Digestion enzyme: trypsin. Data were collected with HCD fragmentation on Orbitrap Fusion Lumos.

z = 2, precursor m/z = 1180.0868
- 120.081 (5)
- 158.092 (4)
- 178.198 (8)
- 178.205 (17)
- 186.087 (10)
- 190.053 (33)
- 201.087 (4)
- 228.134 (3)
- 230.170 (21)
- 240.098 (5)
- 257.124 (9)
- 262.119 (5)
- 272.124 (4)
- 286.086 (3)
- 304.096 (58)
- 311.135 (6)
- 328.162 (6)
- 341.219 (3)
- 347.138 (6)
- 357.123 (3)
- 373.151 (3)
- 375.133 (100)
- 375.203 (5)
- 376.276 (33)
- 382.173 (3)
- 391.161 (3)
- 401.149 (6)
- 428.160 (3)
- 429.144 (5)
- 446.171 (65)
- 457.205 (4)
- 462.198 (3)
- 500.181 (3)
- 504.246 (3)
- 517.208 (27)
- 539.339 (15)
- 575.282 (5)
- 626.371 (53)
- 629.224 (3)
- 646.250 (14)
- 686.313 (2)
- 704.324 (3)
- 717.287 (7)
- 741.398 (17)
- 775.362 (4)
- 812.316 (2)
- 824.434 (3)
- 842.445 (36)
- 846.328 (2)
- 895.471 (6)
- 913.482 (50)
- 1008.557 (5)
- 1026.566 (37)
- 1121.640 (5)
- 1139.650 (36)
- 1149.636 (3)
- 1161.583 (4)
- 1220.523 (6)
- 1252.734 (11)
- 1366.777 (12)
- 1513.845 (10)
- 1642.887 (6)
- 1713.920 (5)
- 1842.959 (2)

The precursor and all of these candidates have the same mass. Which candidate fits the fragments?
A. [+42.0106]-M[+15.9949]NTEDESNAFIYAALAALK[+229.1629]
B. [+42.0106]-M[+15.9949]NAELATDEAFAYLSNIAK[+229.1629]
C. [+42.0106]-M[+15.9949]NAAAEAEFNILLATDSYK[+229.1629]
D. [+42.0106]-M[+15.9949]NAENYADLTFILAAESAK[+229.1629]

Option C. Count the b and y ions that match: 4 for A, 4 for B, 23 for C and 4 for D.

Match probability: 0.99
Peak annotations:
120.081,Imm-F
158.092,internal-NA-CO
186.087,internal-NA
190.053,b_1
201.087,internal-AE
228.134,internal-NI
230.170,cleaved tag
240.098,b_2-CH4SO
257.124,internal-NAA
262.119,internal-FN
272.124,internal-AAE
286.086,b_2-H2O
304.096,b_2
311.135,b_3-CH4SO
328.162,internal-NAAA
341.219,internal-NIL
347.138,a_3
357.123,b_3-H2O
373.151,internal-EFN-H2O
375.133,b_3
375.203,internal-FNI
376.276,y_1
382.173,b_4-CH4SO
391.161,internal-EFN
428.160,b_4-H2O
429.144,b_4-NH3
446.171,b_4
462.198,internal-AEFN
500.181,b_5-NH3
504.246,internal-EFNI
517.208,b_5
539.339,y_2
626.371,y_3
629.224,b_6-NH3
646.250,b_6
717.287,b_7
741.398,y_4
824.434,y_5-H2O
842.445,y_5
846.328,b_8
895.471,y_6-H2O
913.482,y_6
1008.557,y_7-H2O
1026.566,y_7
1121.640,y_8-H2O
1139.650,y_8
1220.523,b_11
1252.734,y_9
1366.777,y_10
1513.845,y_11
1642.887,y_12
1713.920,y_13
1842.959,y_14